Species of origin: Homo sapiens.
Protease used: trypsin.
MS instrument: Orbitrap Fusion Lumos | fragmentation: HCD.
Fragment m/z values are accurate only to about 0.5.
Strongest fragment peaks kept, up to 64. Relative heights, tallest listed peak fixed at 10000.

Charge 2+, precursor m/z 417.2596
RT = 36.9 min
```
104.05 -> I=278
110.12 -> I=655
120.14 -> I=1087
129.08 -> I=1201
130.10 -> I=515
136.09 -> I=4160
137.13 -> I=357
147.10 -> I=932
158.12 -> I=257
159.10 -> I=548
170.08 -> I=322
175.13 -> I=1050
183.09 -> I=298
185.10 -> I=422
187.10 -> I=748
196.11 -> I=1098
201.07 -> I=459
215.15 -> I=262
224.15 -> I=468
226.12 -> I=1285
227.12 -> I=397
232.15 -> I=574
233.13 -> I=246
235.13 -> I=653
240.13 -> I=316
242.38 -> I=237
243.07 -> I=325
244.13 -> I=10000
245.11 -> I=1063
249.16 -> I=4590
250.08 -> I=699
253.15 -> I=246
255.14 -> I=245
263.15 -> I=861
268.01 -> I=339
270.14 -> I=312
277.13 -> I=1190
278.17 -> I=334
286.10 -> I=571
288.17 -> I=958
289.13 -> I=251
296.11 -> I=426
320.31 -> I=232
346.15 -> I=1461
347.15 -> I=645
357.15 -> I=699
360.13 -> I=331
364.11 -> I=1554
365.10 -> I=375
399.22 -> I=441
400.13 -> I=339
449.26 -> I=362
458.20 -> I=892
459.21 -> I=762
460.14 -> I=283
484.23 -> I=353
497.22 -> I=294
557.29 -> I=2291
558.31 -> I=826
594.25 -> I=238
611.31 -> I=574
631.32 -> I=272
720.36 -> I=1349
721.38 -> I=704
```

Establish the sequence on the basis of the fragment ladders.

Given a precursor m/z of 417.2596 and a charge of 2+, the neutral mass equals 832.505 Da.

In the y series, reading runs from the C-terminus and begins at water plus a proton (19.018):
y1 147.10: +128.08 = K/Q
y2 244.13: +97.03 = P
y3 357.15: +113.02 = L/I
y4 458.20: +101.05 = T
y5 557.29: +99.09 = V
y6 720.36: +163.07 = Y
From the final y ion to the whole peptide (MH+): 113.15 = L/I

The peptide in the match is IYVTIPK, at 832.506 Da by calculation. Telling L from I or K from Q takes more than these masses.

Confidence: 0.99
Peak annotations: {"129.08": "y(1)-H2O", "136.09": "Imm-Y", "147.10": "y(1)", "226.12": "y(2)-H2O", "244.13": "y(2)", "249.16": "a(2)", "277.13": "b(2)", "357.15": "y(3)", "458.20": "y(4)", "557.29": "y(5)", "558.31": "y(5) isotope", "720.36": "y(6)", "721.38": "y(6) isotope"}